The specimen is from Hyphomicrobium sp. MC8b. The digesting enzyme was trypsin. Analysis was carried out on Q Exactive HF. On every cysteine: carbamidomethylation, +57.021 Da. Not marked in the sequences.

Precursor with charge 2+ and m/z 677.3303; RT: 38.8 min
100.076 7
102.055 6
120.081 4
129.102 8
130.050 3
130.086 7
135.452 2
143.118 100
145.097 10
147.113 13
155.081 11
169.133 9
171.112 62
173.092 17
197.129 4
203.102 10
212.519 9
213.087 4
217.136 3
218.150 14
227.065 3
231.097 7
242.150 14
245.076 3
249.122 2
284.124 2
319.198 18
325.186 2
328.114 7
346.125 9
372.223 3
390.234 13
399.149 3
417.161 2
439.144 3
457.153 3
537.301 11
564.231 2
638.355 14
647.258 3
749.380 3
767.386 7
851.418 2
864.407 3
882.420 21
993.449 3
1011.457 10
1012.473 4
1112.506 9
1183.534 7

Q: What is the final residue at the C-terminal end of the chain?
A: Lysine (K)

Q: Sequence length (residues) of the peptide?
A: The peptide has 13 residues.

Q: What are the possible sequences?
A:
1. GIATEDETFATAK (99%)

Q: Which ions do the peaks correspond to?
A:
102.055 → Imm-E
120.081 → Imm-F
129.102 → y1-H2O
130.086 → y1-NH3
143.118 → a2
145.097 → internal-AT-CO
147.113 → y1
155.081 → internal-AT-H2O
171.112 → b2
173.092 → internal-AT
203.102 → internal-TE-CO
213.087 → internal-TE-H2O
218.150 → y2
227.065 → internal-ED-H2O
231.097 → internal-TE
242.150 → b3
245.076 → internal-ED
249.122 → internal-TF
319.198 → y3
325.186 → b4-H2O
328.114 → internal-TED-H2O
346.125 → internal-TED
372.223 → y4-H2O
390.234 → y4
417.161 → internal-ATED
537.301 → y5
638.355 → y6
749.380 → y7-H2O
767.386 → y7
864.407 → y8-H2O
882.420 → y8
993.449 → y9-H2O
1011.457 → y9
1112.506 → y10
1183.534 → y11